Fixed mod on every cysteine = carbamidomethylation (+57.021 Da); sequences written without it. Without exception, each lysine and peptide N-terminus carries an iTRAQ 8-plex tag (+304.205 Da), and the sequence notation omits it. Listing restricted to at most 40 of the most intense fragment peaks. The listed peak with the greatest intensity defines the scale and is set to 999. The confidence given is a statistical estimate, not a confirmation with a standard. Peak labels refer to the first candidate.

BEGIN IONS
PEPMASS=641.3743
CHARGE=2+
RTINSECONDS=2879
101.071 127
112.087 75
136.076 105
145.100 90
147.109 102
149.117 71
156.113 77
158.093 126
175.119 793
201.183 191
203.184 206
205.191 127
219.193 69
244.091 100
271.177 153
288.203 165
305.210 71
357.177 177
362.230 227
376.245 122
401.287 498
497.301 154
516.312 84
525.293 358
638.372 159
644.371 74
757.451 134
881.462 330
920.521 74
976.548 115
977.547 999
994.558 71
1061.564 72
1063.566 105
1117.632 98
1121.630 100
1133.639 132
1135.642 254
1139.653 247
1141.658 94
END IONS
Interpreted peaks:
175.119: y1
288.203: y2
401.287: y3
516.312: y4
644.371: y5
757.451: y6
920.521: y7
362.230: b1
525.293: b2
638.372: b3
881.462: b5
994.558: b6
158.093: y1-NH3
271.177: y2-NH3
976.548: b6-H2O
497.301: a2
244.091: QD internal
357.177: IQD internal
101.071: immonium Q
112.087: immonium R-NH3
136.076: immonium Y
305.210: intact tag
Interpretation: GYIQDLLR
Confidence: confident, 99%
Not ruled out: none found
Modified residues: only the fixed ones; Monoisotopic mass: 1280.7395 Da; Matched intensity: 57%; Bond coverage: 7 of 7; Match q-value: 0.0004; Neutral mass: 1280.734 Da; Order not shown by the fragments: none

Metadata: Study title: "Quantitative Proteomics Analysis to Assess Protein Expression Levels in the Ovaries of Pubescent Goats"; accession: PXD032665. The origin of the sample is Capra hircus. The sample: strain: Anhui white goat; material: ovary; itraq mix: prepubertal and pubertal ovaries. For digestion, trypsin was used. What were the spectra measured on? Q Exactive HF.